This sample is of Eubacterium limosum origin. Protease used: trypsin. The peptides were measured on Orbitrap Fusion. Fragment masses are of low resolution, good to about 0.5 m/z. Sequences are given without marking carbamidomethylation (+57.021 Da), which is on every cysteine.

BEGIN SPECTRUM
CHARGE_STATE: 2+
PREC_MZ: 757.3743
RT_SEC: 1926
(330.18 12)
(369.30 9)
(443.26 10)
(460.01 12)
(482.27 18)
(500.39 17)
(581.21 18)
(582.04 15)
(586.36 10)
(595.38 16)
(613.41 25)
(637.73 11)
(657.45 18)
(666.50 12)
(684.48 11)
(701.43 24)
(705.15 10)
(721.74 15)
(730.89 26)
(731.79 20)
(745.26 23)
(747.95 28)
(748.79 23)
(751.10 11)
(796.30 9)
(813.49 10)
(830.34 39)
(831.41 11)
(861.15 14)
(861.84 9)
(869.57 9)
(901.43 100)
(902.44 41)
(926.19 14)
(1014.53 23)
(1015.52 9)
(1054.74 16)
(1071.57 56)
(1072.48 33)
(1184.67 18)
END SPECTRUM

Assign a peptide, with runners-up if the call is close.
ISELGIAEDFYEK [99%]

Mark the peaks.
* 330.18 = b3
* 443.26 = b4
* 482.27 = b5-H2O
* 500.39 = b5
* 586.36 = y4
* 595.38 = b6-H2O
* 613.41 = b6
* 657.45 = y11^2+
* 666.50 = b7-H2O
* 684.48 = b7
* 701.43 = y5
* 813.49 = b8
* 830.34 = y6
* 831.41 = y6 isotope
* 901.43 = y7
* 902.44 = y7 isotope
* 1014.53 = y8
* 1015.52 = y8 isotope
* 1071.57 = y9
* 1072.48 = y9 isotope
* 1184.67 = y10

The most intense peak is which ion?
It is y7 at m/z 901.43: the last 7 residues (AEDFYEK), charge 1+.

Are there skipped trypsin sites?
No site was missed.

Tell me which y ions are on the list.
y4, y5, y6, y7, y8, y9, y10 and y11.

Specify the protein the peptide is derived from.
Lon protease (lon1_2, A0A6N3BF45), residues 668 to 680 (not unique: other genes encoding it, 1).